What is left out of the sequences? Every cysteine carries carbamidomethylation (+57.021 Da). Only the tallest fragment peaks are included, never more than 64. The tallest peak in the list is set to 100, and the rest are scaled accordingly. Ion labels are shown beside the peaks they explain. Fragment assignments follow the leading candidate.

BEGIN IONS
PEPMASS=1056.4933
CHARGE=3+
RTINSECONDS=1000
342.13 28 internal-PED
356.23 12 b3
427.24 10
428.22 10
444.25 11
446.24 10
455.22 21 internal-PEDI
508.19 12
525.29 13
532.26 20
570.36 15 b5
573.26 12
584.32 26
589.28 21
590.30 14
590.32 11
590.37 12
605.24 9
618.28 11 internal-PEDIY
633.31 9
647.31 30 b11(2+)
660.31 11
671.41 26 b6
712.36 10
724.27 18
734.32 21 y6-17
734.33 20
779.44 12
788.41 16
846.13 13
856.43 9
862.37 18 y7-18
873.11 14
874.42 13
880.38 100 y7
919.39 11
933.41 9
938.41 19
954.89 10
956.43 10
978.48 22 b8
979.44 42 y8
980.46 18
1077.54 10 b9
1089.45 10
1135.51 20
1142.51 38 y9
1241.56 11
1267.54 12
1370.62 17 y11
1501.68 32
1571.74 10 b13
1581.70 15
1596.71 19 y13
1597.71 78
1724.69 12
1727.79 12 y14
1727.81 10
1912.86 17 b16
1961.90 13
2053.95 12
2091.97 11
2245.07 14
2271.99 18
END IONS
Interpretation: KQVTLTCM(+15.99)VTDFMPEDIYVEW(+31.99)TNNGK
Probability correct: 80%

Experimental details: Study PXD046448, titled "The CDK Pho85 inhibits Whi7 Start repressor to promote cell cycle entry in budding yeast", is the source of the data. Taxonomy: Saccharomyces cerevisiae. Phosphoproteomics of budding yeast comparing wild-type and pho85 deletion cells expressing GAL1-driven WHI7-HA induced with beta-estradiol. Whi7 was immunoprecipitated and phosphopeptides were enriched to find Pho85-dependent phosphorylation. The sample: genotype: wild type. enzyme=trypsin.